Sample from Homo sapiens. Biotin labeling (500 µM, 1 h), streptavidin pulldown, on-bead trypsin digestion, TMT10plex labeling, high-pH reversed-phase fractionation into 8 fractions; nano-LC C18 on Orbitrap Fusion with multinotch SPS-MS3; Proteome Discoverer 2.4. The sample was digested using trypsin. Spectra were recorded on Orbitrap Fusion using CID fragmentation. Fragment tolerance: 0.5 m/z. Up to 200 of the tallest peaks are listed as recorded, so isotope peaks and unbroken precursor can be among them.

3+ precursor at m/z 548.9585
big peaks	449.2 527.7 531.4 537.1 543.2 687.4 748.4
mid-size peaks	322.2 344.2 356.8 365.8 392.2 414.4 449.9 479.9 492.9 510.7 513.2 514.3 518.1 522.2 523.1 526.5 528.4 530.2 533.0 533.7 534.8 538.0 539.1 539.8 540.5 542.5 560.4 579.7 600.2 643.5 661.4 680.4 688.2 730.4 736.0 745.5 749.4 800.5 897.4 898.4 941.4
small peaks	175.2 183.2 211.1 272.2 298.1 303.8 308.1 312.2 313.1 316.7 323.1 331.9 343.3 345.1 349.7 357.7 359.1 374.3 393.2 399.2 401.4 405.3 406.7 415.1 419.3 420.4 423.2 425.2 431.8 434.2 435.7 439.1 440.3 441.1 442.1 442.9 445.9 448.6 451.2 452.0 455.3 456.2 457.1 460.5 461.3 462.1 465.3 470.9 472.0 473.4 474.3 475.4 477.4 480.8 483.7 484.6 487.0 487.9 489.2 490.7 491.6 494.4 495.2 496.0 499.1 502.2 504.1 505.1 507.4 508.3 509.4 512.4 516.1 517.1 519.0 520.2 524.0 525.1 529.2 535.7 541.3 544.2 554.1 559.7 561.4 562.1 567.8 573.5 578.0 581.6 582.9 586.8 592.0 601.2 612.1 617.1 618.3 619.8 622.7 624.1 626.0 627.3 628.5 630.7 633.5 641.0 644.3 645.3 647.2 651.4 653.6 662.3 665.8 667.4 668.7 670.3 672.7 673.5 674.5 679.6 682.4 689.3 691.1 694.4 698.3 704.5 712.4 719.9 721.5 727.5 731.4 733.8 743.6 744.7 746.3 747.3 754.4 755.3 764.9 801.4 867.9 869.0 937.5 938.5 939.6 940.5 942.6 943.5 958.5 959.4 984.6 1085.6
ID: [TMTpro]-SPATSPISSNSHR 99%
Modifications: a TMTpro tag on the N-terminus
Intensity explained: 31%
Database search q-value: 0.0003
Source protein: Dual E2 ubiquitin-conjugating enzyme/E3 ubiquitin-protein ligase BIRC6 (BIRC6, Q9NR09)
Residues: 577-589
Organism: Homo sapiens
Neutral mass: 1643.854 Da
Marked peaks:
175.2,y_1
312.2,y_2
344.2,y_6^2+
399.2,y_3
414.4,b_6-18^2+
423.2,b_6^2+
449.2,y_8^2+
479.9,b_7^2+
492.9,y_9^2+
513.2,y_4
560.4,b_3
561.4,b_3 M+1
600.2,y_5
601.2,y_5 M+1
643.5,b_4-18
644.3,b_4-18 M+1
661.4,b_4
662.3,b_4 M+1
687.4,y_6
688.2,y_6 M+1
730.4,b_5-18
731.4,b_5-18 M+1
736.0,b_12^2+
748.4,b_5
749.4,b_5 M+1
800.5,y_7
801.4,y_7 M+1
897.4,y_8
898.4,y_8 M+1
940.5,b_7-18
1085.6,y_10